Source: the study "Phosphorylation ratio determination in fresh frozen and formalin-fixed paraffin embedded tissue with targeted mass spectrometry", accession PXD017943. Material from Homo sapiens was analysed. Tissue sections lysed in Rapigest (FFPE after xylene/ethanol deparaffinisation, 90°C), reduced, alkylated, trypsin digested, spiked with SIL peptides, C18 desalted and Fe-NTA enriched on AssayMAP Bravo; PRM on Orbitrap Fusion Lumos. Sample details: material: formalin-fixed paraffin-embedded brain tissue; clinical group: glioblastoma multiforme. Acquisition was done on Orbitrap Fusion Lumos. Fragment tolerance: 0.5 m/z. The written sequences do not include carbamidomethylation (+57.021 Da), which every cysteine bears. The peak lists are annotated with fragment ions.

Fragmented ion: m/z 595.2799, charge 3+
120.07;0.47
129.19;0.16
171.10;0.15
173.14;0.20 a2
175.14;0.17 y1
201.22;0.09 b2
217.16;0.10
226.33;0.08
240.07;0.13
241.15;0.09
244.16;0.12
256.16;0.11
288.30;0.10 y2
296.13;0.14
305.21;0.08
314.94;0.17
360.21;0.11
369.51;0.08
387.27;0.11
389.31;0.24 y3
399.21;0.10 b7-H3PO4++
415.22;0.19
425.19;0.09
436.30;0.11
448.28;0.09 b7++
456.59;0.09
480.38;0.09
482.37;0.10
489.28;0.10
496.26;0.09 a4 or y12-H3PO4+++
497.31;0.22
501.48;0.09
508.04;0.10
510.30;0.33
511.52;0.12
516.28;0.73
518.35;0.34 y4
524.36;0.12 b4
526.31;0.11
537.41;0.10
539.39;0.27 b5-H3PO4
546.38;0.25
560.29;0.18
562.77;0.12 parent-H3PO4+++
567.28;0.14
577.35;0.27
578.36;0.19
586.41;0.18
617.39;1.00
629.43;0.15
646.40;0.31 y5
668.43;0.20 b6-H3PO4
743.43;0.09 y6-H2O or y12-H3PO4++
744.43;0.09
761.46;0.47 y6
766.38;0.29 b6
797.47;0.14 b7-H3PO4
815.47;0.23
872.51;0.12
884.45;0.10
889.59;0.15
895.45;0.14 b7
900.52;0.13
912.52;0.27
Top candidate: SLRS[+79.9663]LEEQDQETLR
How sure: 70%
Other possibilities: S[+79.9663]LRSLEEQDQETLR (30%)
The doubt is over which residue is modified.
Source protein: Nestin (NES, P48681); Position in protein: 743-756